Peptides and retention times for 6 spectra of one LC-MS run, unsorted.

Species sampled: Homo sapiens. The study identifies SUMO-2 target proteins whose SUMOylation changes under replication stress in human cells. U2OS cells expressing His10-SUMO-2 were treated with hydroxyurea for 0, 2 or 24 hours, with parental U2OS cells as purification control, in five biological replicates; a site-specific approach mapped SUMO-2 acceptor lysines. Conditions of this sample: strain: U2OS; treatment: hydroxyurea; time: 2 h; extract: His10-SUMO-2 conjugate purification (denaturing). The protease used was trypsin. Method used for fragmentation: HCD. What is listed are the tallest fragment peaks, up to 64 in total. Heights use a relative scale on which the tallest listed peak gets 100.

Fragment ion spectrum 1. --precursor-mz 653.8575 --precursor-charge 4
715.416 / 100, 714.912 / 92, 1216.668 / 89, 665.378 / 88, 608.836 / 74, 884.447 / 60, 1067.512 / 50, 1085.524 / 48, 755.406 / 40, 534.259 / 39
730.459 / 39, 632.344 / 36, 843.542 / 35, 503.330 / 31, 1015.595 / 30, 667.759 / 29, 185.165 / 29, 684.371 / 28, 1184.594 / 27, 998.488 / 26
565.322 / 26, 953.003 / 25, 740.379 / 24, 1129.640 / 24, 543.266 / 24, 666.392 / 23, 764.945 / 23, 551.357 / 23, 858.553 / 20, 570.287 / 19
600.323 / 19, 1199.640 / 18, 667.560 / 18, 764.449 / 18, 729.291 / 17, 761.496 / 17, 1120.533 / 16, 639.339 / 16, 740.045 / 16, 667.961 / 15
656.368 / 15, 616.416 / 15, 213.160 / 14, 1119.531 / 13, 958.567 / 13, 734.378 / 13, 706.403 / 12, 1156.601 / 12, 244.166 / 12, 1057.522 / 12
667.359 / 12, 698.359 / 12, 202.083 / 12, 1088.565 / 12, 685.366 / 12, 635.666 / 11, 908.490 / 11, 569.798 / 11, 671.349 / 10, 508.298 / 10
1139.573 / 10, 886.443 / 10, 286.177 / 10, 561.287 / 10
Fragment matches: 185.165: VI-CO internal; 202.083: NS internal; 213.160: VI internal; 286.177: SVV internal; 503.330: y4; 508.298: y9²⁺; 534.259: b10-H2O²⁺; 543.266: b10²⁺; 565.322: y10²⁺; 600.323: y11-NH3²⁺; 608.836: y11²⁺; 616.416: y5; 656.368: y12-H2O²⁺; 665.378: y12²⁺; 684.371: b6; 706.403: y13-NH3²⁺; 714.912: y13²⁺; 715.416: y13²⁺+i; 730.459: y6; 755.406: b7; 764.449: y14²⁺; 764.945: y14²⁺+i; 843.542: y7; 884.447: b8; 958.567: y8; 998.488: b9; 1015.595: y9; 1067.512: b10-H2O; 1085.524: b10; 1129.640: y10; 1156.601: a11; 1184.594: b11; 1199.640: y11-NH3; 1216.668: y11
What it could be:
- LEERGVAENSVVISNGDINLSLRK 99%
Retention time: 57.5 min

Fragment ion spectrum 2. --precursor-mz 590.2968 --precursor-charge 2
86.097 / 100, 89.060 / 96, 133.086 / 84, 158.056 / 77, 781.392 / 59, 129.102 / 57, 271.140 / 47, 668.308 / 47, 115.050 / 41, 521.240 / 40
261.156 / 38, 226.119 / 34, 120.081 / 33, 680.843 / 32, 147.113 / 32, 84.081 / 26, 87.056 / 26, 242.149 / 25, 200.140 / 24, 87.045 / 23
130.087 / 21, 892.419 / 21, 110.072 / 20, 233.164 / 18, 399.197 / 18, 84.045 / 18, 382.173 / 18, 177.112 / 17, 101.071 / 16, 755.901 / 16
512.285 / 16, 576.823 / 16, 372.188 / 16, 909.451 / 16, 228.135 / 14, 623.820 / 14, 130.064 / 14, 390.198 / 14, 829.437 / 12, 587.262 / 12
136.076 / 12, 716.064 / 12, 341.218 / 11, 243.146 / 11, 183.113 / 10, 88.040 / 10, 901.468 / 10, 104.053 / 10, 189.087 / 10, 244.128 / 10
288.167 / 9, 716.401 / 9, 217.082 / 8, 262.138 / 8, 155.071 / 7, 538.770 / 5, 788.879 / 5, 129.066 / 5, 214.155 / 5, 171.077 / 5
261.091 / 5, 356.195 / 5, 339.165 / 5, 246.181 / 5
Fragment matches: 84.045: E-H2O immonium; 84.081: K-NH3 immonium; 86.097: L/I immonium; 87.056: N immonium; 101.071: Q immonium; 104.053: M immonium; 120.081: F immonium; 129.102: y1-H2O; 130.087: y1-NH3; 147.113: y1; 158.056: b1; 214.155: LQ-CO internal; 242.149: LQ internal; 243.146: a2; 244.128: y2-NH3; 261.091: ME internal; 261.156: y2; 271.140: b2; 372.188: y3-H2O; 382.173: b3-NH3; 390.198: y3; 399.197: b3; 512.285: b4; 521.240: y4; 668.308: y5; 781.392: y6; 892.419: y7-NH3; 909.451: y7
What it could be:
- [Carbamyl]-NLQLFMENK 99%
Retention time: 74.2 min

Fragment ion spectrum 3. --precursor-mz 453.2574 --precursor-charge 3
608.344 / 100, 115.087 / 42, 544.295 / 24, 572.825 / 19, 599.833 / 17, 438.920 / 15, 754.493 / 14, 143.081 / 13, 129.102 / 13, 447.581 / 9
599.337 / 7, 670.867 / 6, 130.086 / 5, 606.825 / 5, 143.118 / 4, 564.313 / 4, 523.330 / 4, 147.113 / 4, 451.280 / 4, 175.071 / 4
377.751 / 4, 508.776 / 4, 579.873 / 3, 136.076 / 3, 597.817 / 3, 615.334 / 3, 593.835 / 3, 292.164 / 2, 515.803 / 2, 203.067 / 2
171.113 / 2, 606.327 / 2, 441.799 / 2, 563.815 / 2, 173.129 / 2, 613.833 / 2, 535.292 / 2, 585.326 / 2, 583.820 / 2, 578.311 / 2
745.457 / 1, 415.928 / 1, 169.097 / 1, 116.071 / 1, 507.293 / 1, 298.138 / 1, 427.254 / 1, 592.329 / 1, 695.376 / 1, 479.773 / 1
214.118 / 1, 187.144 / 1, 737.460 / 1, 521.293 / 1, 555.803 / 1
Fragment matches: 115.087: a1; 129.102: y1-H2O; 130.086: y1-NH3; 143.081: b1; 147.113: y1; 214.118: b2; 447.581: parent-NH3³⁺; 451.280: y7²⁺; 507.293: y8-NH3²⁺; 515.803: y8²⁺; 563.815: y9-H2O²⁺; 564.313: y9-NH3²⁺; 572.825: y9²⁺; 597.817: b10-NH3²⁺; 599.337: y10-H2O²⁺; 599.833: y10-NH3²⁺; 606.327: b10²⁺; 608.344: y10²⁺; 745.457: y6
What it could be:
- [Carbamyl]-VANERLLRSEK 99%
Retention time: 36.0 min

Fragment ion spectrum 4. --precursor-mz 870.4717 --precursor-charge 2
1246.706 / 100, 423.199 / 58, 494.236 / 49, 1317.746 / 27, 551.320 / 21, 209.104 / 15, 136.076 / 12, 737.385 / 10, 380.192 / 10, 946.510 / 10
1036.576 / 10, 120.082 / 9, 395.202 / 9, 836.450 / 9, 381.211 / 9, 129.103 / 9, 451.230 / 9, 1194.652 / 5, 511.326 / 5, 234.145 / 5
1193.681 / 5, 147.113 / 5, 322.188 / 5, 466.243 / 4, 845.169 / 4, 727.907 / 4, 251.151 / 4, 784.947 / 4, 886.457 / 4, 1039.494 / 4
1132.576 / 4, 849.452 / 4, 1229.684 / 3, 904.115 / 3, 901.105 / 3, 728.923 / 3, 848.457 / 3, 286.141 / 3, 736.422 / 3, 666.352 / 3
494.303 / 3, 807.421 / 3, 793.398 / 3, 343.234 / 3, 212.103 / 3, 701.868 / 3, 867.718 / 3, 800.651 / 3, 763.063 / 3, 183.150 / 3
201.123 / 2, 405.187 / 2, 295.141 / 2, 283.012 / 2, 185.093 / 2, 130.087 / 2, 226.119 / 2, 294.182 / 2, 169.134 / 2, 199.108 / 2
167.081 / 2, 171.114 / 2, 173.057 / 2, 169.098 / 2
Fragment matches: 120.082: F immonium; 129.103: y1-H2O; 130.087: y1-NH3; 147.113: y1; 169.098: AP internal; 171.114: VA internal; 173.057: b1; 201.123: TV internal; 209.104: HA internal; 234.145: y2; 251.151: LH internal; 286.141: b2; 322.188: LHA internal; 381.211: y3; 395.202: a3; 405.187: b3-H2O; 423.199: b3; 466.243: a4; 494.236: b4; 494.303: y4; 551.320: y5; 666.352: y6; 727.907: y14²⁺; 737.385: y7; 836.450: y8; 1036.576: y10; 1229.684: y12-NH3; 1246.706: y12; 1317.746: y13
What it could be:
- [Carbamyl]-ELHAPLTVVADGLFSK 99%
Retention time: 87.2 min

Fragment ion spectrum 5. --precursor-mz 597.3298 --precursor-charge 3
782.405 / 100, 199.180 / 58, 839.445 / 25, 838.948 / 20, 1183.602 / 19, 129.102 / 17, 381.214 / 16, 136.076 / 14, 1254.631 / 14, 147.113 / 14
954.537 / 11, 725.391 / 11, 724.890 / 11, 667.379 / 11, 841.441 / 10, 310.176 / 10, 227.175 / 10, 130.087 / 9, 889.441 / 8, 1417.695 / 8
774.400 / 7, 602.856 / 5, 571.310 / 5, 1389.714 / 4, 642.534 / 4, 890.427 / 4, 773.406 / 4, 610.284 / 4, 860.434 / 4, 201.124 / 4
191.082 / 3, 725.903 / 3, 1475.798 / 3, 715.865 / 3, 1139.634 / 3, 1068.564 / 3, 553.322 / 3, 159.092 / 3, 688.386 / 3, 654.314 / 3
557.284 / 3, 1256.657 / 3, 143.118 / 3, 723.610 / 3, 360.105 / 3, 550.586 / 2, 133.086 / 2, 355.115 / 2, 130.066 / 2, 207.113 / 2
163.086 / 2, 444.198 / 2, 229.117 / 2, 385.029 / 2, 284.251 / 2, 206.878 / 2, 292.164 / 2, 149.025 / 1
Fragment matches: 129.102: y1-H2O; 130.087: y1-NH3; 136.076: Y immonium; 147.113: y1; 199.180: a2; 201.124: ID-CO internal; 227.175: b2; 229.117: ID internal; 292.164: y2-H2O; 310.176: y2; 360.105: DDE internal; 381.214: y3; 553.322: y9²⁺; 602.856: y10²⁺; 610.284: y5; 667.379: y11²⁺; 724.890: y12²⁺; 725.391: y12²⁺+i; 773.406: y13-H2O²⁺; 782.405: y13²⁺; 838.948: y14²⁺; 839.445: y14²⁺+i; 841.441: b7
What it could be:
- LIDDEVRILINDAYK 99%
Retention time: 80.6 min

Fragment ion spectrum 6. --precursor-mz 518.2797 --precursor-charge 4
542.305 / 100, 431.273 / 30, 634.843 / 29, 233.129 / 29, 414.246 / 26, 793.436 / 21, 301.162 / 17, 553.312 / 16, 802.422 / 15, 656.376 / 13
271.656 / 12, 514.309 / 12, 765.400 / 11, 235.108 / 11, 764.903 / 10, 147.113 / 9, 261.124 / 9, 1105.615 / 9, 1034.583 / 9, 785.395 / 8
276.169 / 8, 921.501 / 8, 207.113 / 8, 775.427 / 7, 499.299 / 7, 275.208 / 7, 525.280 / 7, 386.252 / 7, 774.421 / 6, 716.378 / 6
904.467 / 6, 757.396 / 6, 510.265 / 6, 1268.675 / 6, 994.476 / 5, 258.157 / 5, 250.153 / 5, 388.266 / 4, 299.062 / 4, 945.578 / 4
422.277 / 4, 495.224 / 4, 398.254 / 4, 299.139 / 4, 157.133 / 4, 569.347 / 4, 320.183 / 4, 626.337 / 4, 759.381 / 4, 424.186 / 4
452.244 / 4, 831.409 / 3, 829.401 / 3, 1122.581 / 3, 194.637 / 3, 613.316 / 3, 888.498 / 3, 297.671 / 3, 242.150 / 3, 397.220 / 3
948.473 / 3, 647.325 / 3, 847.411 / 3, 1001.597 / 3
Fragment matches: 147.113: y1; 207.113: YA-CO internal; 233.129: PY-CO internal; 235.108: YA internal; 242.150: IQ internal; 261.124: PY internal; 271.656: b4²⁺; 275.208: y2; 276.169: FK internal; 301.162: b2; 320.183: b5²⁺; 386.252: a3; 397.220: y6²⁺; 398.254: RIQ internal; 414.246: b3; 422.277: y3; 424.186: PYY internal; 452.244: y7-H2O²⁺; 495.224: PYYA internal; 510.265: y12³⁺; 514.309: a4; 525.280: b4-NH3; 542.305: b4; 553.312: y9²⁺; 569.347: y4; 634.843: y10²⁺; 656.376: y5; 716.378: y11²⁺; 764.903: y12²⁺; 765.400: y12²⁺+i; 774.421: a6; 775.427: y6-H2O; 785.395: b6-NH3; 793.436: y6; 802.422: b6; 904.467: y7-NH3; 921.501: y7; 1034.583: y8; 1105.615: y9; 1268.675: y10
What it could be:
- [Carbamyl]-TRIQPYYALQHSFFKK 99%
Retention time: 64.3 min